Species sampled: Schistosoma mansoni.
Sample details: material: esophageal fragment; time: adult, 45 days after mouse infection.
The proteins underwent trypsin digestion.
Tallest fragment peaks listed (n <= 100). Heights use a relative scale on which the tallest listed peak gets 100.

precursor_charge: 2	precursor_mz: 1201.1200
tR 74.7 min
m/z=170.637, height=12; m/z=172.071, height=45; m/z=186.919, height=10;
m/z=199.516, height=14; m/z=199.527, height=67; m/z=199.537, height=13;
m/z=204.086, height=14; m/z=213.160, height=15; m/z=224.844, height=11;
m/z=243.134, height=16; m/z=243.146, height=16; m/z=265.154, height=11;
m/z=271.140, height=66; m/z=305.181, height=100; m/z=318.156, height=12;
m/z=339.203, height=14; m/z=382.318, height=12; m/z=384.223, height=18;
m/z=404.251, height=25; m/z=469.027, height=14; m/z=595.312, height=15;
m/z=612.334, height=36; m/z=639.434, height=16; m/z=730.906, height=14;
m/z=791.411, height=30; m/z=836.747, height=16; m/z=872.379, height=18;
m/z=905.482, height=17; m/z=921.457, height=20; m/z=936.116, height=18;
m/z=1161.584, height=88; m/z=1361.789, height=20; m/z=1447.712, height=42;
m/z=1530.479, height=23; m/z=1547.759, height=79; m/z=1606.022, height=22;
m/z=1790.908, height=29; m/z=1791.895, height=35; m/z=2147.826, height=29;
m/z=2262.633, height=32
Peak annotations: b2 = 172.071, internal-VL = 213.160, internal-LE = 243.134, a3 = 243.146, b3 = 271.140, y3 = 305.181, b4 = 384.223, y4 = 404.251, b6-NH3 = 595.312, b6 = 612.334, y7 = 791.411, y10 = 1161.584, y14 = 1547.759
Top hit: GNVLEVLETGDILQEC(cam)QVVSAK
P(correct): 0.90
Theoretical neutral mass: 2400.2206 Da; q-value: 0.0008; Precursor neutral mass: 2400.225 Da